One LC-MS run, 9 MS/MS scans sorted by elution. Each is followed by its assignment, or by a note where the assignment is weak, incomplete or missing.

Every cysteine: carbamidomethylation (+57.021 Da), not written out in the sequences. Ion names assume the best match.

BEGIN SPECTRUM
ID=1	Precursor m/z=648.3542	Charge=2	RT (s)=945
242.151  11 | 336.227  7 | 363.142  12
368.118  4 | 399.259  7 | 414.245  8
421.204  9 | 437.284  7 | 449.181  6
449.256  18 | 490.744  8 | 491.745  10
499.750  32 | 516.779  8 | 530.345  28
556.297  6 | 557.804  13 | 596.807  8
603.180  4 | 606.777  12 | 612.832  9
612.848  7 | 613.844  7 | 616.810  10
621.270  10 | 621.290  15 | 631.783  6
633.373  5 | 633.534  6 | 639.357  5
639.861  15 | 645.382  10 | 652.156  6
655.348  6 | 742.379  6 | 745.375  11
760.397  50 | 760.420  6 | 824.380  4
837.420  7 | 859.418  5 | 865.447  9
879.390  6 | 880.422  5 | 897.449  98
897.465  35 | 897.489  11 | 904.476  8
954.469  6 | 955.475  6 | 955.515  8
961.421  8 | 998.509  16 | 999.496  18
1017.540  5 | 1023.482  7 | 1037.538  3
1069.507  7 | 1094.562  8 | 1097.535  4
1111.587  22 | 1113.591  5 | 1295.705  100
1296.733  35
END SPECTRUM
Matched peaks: 530.345 (y4+), 760.397 (y6+), 897.449 (y7+), 998.509 (y8+), 499.750 (y8++), 1111.587 (y9+), 556.297 (y9++), 612.832 (y10++), 399.259 (b4+), 865.447 (b8+), 414.245 (y3-NH3+), 742.379 (y6-H2O+), 880.422 (y7-NH3+), 490.744 (y8-H2O++), 1094.562 (y9-NH3+), 639.357 (parent-H2O++), 1295.705 (parent+), 368.118 (internal HDD)
Assignment: ALLTHDDVKQR
Confidence in the match: near certain, 99%
Other contenders: nothing close
Elemental formula: C55H94N18O18; Bond coverage: 7 of 10

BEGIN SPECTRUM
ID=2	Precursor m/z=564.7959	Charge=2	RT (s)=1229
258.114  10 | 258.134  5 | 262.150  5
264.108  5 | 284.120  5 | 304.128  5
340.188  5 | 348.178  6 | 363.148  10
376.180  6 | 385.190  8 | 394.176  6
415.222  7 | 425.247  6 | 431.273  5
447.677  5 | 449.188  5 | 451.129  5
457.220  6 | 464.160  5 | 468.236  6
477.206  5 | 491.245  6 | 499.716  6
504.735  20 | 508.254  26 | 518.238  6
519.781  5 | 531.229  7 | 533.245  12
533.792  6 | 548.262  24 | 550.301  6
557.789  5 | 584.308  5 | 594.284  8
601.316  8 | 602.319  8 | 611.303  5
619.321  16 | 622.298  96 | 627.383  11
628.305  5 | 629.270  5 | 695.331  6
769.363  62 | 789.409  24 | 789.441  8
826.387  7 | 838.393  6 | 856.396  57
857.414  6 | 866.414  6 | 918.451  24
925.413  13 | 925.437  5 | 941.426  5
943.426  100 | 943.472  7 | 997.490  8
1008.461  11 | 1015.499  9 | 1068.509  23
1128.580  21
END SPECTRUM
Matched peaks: 491.245 (y5+), 548.262 (y6+), 789.409 (y9+), 918.451 (y10+), 1015.499 (y11+), 508.254 (y11++), 340.188 (b3+), 997.490 (y11-H2O+), 1128.580 (parent+)
Assignment: IPEGLAGGTEGK
Confidence in the match: very likely, 90%
Other contenders: nothing close
Elemental formula: C48H81N13O18; Bond coverage: 5 of 11

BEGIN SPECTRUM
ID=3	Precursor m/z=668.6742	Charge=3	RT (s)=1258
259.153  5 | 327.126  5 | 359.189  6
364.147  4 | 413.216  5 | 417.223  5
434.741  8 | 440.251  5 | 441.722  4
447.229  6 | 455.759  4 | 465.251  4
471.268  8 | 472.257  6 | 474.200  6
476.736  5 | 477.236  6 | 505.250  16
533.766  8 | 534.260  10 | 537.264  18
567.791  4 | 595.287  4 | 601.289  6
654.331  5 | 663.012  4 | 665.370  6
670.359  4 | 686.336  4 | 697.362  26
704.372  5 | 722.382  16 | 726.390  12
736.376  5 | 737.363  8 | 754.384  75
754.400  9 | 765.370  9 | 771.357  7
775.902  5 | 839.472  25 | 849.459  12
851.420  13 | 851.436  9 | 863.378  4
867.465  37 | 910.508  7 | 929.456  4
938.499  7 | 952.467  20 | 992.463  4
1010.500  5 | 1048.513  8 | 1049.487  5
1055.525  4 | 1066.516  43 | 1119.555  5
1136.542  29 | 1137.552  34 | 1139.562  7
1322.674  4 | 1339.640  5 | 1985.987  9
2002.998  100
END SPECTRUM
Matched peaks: 537.264 (y4+), 665.370 (y5+), 722.382 (y6+), 851.420 (y7+), 952.467 (y8+), 476.736 (y8++), 505.250 (y9++), 1066.516 (y10+), 533.766 (y10++), 1137.552 (y11+), 654.331 (y13++), 471.268 (b4+), 697.362 (b6+), 754.384 (b7+), 867.465 (b8+), 938.499 (b9+), 1339.640 (b14+), 929.456 (b18++), 704.372 (y6-H2O+), 992.463 (y9-NH3+), 1048.513 (y10-H2O+), 1049.487 (y10-NH3+), 1119.555 (y11-H2O+), 736.376 (b7-H2O+), 737.363 (b7-NH3+), 849.459 (b8-H2O+), 726.390 (a7+), 839.472 (a8+), 910.508 (a9+), 477.236 (y8++ iso1)
Assignment: NSRIPEGLAGGTEGKFNEK
Confidence in the match: near certain, 99%
Other contenders: nothing close
Elemental formula: C85H138N26O30; Bond coverage: 12 of 18

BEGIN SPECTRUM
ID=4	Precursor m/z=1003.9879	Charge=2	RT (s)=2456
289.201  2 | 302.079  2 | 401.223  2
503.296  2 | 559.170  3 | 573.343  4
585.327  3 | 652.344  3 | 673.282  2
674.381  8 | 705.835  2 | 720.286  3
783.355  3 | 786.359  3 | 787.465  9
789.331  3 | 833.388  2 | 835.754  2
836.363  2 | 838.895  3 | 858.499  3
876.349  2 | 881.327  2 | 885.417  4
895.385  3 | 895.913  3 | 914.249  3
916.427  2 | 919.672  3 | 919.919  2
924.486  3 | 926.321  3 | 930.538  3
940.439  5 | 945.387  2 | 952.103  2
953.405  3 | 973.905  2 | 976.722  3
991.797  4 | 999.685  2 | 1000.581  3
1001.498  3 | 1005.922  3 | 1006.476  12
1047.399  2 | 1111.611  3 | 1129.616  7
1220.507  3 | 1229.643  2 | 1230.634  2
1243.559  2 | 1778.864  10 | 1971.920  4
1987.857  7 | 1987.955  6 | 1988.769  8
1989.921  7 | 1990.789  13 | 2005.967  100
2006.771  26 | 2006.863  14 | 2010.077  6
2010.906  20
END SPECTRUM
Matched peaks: 573.343 (y5+), 674.381 (y6+), 787.465 (y7+), 858.499 (y8+), 1000.581 (y10+), 1129.616 (y11+), 1778.864 (y17+), 1220.507 (b12+), 1111.611 (y11-H2O+)
Assignment: NNMGNSM(+15.99)LEAAALTGLDLR
Confidence in the match: likely, 75%
Other contenders: NNM(+15.99)GNSMLEAAALTGLDLR - long shot, 10%

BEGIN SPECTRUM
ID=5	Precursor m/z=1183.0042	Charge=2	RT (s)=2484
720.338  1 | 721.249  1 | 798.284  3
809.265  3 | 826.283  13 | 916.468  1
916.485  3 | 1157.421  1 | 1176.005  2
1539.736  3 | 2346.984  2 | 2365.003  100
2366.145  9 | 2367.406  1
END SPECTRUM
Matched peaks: 720.338 (y6+), 916.468 (y8+), 1539.736 (y13+), 826.283 (b7+), 1157.421 (b10+), 798.284 (a7+), 2365.003 (parent+)
Assignment: YDSGCGWPSFYEPVSEESIR
Confidence in the match: toss-up, 60%
Other contenders: nothing close

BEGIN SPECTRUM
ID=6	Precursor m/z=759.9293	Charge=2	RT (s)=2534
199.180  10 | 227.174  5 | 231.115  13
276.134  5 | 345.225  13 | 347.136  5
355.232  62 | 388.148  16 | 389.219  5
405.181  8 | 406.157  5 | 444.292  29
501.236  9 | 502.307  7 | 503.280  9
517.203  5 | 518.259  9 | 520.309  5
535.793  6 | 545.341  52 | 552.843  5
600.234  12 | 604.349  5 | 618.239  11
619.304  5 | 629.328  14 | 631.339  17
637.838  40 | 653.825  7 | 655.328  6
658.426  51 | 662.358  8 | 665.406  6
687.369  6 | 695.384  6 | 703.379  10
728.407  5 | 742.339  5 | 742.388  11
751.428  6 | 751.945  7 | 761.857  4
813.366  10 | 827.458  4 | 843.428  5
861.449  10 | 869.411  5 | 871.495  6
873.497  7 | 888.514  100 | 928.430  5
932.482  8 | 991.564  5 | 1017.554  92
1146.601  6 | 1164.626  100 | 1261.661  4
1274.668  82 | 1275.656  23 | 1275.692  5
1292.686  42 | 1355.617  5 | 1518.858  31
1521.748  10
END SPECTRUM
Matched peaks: 345.225 (y3+), 444.292 (y4+), 545.341 (y5+), 658.426 (y6+), 888.514 (y8+), 1017.554 (y9+), 1164.626 (y10+), 1292.686 (y11+), 703.379 (y12++), 227.174 (b2+), 355.232 (b3+), 502.307 (b4+), 631.339 (b5+), 861.449 (b7+), 871.495 (y8-NH3+), 1146.601 (y10-H2O+), 1274.668 (y11-H2O+), 1275.656 (y11-NH3+), 637.838 (y11-H2O++), 742.388 (b6-H2O+), 843.428 (b7-H2O+), 199.180 (a2+), 751.428 (parent-NH3++), 1518.858 (parent+), 276.134 (internal QF), 389.219 (internal LQF), 518.259 (internal LQFE)
Assignment: LLQFEETLTVVAR
Confidence in the match: near certain, 99%
Other contenders: nothing close
Elemental formula: C69H115N17O21; Bond coverage: 9 of 12

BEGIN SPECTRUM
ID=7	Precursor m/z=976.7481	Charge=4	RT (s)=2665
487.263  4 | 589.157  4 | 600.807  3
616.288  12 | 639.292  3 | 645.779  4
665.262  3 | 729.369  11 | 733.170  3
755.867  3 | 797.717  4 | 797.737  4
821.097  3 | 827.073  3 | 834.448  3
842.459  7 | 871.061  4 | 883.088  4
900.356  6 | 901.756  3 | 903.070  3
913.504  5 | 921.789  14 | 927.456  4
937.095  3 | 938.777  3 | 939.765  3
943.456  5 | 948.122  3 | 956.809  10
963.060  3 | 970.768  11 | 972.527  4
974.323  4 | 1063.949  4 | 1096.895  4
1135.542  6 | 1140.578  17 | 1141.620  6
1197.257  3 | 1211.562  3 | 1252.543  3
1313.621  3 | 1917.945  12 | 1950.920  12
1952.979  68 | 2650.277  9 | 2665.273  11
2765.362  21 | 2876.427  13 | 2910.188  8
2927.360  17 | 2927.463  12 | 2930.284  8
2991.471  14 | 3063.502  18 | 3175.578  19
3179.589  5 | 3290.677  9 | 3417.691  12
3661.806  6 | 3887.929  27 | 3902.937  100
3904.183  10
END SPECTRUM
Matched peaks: 616.288 (y5+), 729.369 (y6+), 842.459 (y7+), 913.504 (y8+), 1141.620 (y10+), 755.867 (b14++), 797.737 (b22+++), 921.789 (b26+++), 2876.427 (b27+), 2991.471 (b28+), 3175.578 (b30+), 1096.895 (b31+++), 3417.691 (b32+), 1140.578 (y21-NH3++)
Assignment: AKHLFTSESVSEGHPDKIADQISDAVLDAILEQDPK
Confidence in the match: very likely, 90%
Other contenders: nothing close
Elemental formula: C170H271N45O60; Bond coverage: 9 of 35

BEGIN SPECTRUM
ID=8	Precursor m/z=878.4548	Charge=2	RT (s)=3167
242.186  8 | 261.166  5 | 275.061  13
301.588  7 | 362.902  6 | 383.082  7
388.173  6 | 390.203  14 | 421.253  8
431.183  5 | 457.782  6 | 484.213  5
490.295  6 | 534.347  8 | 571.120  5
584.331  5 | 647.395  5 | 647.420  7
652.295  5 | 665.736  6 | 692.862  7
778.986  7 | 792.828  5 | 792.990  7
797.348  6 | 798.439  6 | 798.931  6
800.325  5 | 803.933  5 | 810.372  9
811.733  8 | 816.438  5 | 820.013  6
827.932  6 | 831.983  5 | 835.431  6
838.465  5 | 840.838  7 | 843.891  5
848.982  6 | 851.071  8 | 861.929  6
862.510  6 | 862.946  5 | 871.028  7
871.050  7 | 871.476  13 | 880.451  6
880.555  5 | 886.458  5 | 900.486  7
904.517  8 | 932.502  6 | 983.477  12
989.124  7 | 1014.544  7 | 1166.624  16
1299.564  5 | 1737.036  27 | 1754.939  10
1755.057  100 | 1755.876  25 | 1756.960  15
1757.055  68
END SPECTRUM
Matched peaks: 421.253 (y3+), 534.347 (y4+), 647.420 (y5+), 904.517 (y8+), 1166.624 (y10+), 390.203 (b3+)
Assignment: FLEAEDFDAAIIFVR
Confidence in the match: very likely, 90%
Other contenders: nothing close
Elemental formula: C83H122N18O24; Bond coverage: 6 of 14

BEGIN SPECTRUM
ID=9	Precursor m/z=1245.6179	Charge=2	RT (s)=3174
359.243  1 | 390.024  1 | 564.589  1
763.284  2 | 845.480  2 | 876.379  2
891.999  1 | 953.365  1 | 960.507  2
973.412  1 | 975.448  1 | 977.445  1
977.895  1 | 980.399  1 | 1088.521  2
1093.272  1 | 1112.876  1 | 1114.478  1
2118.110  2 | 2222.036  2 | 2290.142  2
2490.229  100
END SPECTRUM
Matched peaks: 359.243 (y3+), 845.480 (y9+), 960.507 (y10+), 2118.110 (y21+), 2290.142 (y23+), 763.284 (b8+), 876.379 (b9+), 975.448 (b10+), 1088.521 (b11+), 2490.229 (parent+)
Assignment: AEGDGEGFIVIDDLVDTGGTAVAIR
Confidence in the match: very likely, 90%
Other contenders: nothing close
Elemental formula: C107H172N28O40; Bond coverage: 9 of 24

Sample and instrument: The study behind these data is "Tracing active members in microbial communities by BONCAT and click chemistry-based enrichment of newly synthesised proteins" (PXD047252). The study's record names Saccharomyces cerevisiae and Escherichia coli str. K-12 substr. W3110. Ball-mill lysis, acetone or methanol/chloroform protein extraction, click-chemistry biotin tagging, enrichment on amino acid-blocked streptavidin beads with DTT elution, FASP tryptic digestion; nanoLC timsTOF Pro in PASEF mode. The sample: extract: newly synthesised protein eluate (amino acid-blocked streptavidin beads). Proteins were proteolysed with trypsin. Which instrument? Bruker Daltonics timsTOF series.